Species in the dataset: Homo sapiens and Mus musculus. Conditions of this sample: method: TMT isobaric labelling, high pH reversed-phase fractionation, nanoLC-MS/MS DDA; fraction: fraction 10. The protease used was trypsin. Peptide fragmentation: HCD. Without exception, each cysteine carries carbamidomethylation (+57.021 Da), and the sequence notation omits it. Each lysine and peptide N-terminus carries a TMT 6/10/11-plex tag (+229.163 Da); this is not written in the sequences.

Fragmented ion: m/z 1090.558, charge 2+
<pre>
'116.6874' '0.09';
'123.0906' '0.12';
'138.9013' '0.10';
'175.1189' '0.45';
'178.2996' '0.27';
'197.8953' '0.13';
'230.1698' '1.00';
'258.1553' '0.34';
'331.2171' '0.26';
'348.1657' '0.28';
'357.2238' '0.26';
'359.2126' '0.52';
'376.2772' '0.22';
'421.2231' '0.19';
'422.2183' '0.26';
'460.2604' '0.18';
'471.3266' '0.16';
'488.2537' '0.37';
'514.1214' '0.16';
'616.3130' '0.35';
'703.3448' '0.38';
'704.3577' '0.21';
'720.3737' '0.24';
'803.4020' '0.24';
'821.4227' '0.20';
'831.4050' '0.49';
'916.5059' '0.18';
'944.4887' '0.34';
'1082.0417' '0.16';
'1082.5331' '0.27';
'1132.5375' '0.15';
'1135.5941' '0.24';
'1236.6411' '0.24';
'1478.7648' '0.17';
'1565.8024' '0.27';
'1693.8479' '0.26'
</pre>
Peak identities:
y1	175.1189
intact tag	230.1698
a1	331.2171
y2-NH3	348.1657
b1	359.2126
y3	422.2183
a2	460.2604
b2	488.2537
b3	616.3130
b4	703.3448
y6	720.3737
y7	821.4227
b5	831.4050
b6	944.4887
precursor-NH3++	1082.0417
y10	1135.5941
y11	1236.6411
Likeliest peptide: EEQSQITSQVTGQIGW(+3.99)R, 0.90
Formula: C89[13C]4H151N26[15N]O33; Calculated monoisotopic mass: 2179.1072 Da; Neutral mass: 2179.101 Da; Order not fixed by the main ion series: S8-V10, G12-I14, G15-W16